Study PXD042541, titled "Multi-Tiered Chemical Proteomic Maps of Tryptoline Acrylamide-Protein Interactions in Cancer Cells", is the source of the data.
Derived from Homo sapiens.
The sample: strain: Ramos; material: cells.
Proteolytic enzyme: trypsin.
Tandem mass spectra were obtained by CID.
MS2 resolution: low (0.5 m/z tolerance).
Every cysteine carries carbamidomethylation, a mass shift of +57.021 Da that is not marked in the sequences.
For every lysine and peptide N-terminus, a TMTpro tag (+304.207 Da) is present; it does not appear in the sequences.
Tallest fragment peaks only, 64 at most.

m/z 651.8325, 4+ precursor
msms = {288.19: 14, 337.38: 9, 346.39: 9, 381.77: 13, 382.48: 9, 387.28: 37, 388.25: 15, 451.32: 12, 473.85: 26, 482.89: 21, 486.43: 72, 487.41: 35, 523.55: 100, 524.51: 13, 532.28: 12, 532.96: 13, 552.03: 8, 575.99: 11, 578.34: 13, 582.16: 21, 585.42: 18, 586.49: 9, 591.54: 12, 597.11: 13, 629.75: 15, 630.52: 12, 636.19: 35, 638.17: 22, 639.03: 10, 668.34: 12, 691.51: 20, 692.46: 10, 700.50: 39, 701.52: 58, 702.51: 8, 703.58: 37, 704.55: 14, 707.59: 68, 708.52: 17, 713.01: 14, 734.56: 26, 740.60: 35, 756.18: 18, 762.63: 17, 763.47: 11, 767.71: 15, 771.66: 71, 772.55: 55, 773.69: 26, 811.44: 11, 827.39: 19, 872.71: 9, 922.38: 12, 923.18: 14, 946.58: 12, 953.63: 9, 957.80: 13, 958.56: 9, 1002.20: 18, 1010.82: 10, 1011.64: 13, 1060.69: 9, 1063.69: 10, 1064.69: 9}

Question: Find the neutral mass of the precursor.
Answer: 2603.301 Da, found by subtracting 1.00728 from the m/z and multiplying the difference by 4.

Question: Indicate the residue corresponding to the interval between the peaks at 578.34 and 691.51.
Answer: The difference is 113.17, which corresponds to leucine or isoleucine (L/I), residue mass 113.08.

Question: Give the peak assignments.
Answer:
- y4, 486.43
- y7 or y13++, 771.66
- y12++, 707.59
- y6, 700.50
- y3, 387.28
- b11-H2O++, 703.58
- b4, 691.51
- b12++, 756.18
- y5, 585.42
- b5 or y13-H2O++, 762.63
- y2, 288.19
- y17++, 957.80
- b3, 578.34
- y16++, 922.38
- b7-H2O, 946.58
- y10++, 591.54
- b16++, 1010.82
- b4 M+1, 692.46
- b8, 1063.69

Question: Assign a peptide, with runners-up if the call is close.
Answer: GESLADSVQTMSCYADVVVLR
Est. probability: 99%